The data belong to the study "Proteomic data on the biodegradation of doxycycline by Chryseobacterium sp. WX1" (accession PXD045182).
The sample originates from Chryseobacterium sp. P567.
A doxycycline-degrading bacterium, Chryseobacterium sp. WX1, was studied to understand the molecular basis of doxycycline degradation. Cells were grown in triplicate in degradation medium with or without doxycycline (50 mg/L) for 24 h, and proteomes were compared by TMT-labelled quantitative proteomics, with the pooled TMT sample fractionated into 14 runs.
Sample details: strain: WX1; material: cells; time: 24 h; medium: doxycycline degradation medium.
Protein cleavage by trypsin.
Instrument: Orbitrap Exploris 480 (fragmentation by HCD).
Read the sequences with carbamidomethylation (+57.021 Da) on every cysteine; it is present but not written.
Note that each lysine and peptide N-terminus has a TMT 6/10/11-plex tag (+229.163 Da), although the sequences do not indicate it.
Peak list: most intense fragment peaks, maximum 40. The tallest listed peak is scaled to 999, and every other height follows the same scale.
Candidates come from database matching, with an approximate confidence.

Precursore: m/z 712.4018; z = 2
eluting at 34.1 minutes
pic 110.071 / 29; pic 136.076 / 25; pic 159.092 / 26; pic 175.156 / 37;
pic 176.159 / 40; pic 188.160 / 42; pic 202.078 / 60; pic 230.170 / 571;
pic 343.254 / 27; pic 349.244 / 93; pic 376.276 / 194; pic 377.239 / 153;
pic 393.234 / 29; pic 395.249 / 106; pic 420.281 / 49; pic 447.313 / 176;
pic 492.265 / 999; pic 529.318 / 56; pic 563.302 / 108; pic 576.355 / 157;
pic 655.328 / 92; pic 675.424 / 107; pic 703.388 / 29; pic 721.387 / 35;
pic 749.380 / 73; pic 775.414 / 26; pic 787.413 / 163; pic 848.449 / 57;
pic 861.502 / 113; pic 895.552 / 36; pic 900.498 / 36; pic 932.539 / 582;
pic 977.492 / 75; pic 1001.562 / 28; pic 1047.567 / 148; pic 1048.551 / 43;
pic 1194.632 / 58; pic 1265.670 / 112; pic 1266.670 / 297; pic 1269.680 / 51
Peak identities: 376.28 = y1 | 447.31 = y2 | 576.36 = y3 | 675.42 = y4 | 861.50 = y5 | 932.54 = y6 | 1047.57 = y7 | 377.24 = b1 | 492.27 = b2 | 563.30 = b3 | 749.38 = b4 | 848.45 = b5 | 977.49 = b6 | 349.24 = a1 | 721.39 = a4 | 159.09 = imm. W | 230.17 = whole tag
What it could be:
#1 FN[+0.9840]AWVEAK (confidence 0.99)
Chemical formula: C62[13C]8H104N12[15N]2O17 | Calculated mass: 1422.7913 Da | Error: -1.6 ppm | Intensity explained: 71% | Bond coverage: 7 of 7 | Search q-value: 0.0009 | Neutral mass: 1422.789 Da | Order not shown by the fragments: none